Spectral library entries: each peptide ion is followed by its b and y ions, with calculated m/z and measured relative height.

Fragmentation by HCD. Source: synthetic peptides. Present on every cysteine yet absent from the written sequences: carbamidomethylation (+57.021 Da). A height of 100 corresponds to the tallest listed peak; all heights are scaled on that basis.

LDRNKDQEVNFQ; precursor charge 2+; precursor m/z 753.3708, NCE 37
```
1212.60 37 "b10"
1098.55 20 "b9"
999.49 83 "b8"
870.44 29 "b7"
742.38 84 "b6"
680.34 7 "b11^2"
627.36 23 "b5"
606.80 22 "b10^2"
549.78 20 "b9^2"
500.25 30 "b8^2"
499.26 20 "b4"
435.73 13 "b7^2"
408.19 4 "y3"
385.22 19 "b3"
371.70 10 "b6^2"
294.14 68 "y2"
229.12 6 "b2"
147.08 100 "y1"
```

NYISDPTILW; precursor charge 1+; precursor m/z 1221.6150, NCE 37
```
791.36 3 "b7"
629.37 4 "y5"
593.26 6 "b5"
478.23 14 "b4"
391.20 94 "b3"
318.18 25 "y2"
278.11 100 "b2"
205.10 20 "y1"
```

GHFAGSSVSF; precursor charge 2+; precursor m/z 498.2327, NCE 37
```
830.38 1 "b9"
743.35 3 "b8"
644.28 14 "b7"
557.25 9 "b6"
470.21 13 "b5"
413.19 14 "b4"
342.16 40 "b3"
253.12 57 "y2"
195.09 44 "b2"
166.09 100 "y1"
```

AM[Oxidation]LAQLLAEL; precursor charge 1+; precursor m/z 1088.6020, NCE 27
```
957.51 63 "b9"
828.46 81 "b8"
757.43 100 "b7"
686.41 20 "y6"
644.34 94 "b6"
558.35 7 "y5"
531.26 37 "b5"
403.20 23 "b4"
332.16 23 "b3"
219.08 9 "b2"
```

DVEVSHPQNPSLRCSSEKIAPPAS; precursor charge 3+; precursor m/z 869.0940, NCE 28
```
1118.04 73 "b20^2"
1082.53 27 "b19^2"
1082.03 7 "y20^2"
1025.98 7 "b18^2"
969.99 40 "y18^2"
810.38 7 "b14^2"
667.30 7 "b6"
442.23 7 "y5"
371.19 100 "y4"
344.15 13 "b3"
274.14 7 "y3"
215.10 7 "b2"
```

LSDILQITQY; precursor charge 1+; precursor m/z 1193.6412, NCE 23
```
1012.57 34 "b9"
993.53 1 "y8"
884.51 30 "b8"
878.50 2 "y7"
783.46 100 "b7"
670.38 71 "b6"
652.33 30 "y5"
542.32 15 "b5"
524.27 3 "y4"
429.23 10 "b4"
411.19 4 "y3"
316.15 2 "b3"
310.14 2 "y2"
```

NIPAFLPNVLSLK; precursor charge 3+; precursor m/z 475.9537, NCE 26
```
1101.67 20 "y10"
1030.63 38 "y9"
883.56 28 "y8"
867.47 21 "b8"
770.48 100 "y7"
673.42 19 "y6"
599.86 69 "y11^2"
543.29 50 "b5"
460.31 24 "y4"
385.74 90 "y7^2"
347.23 17 "y3"
228.13 57 "b2"
```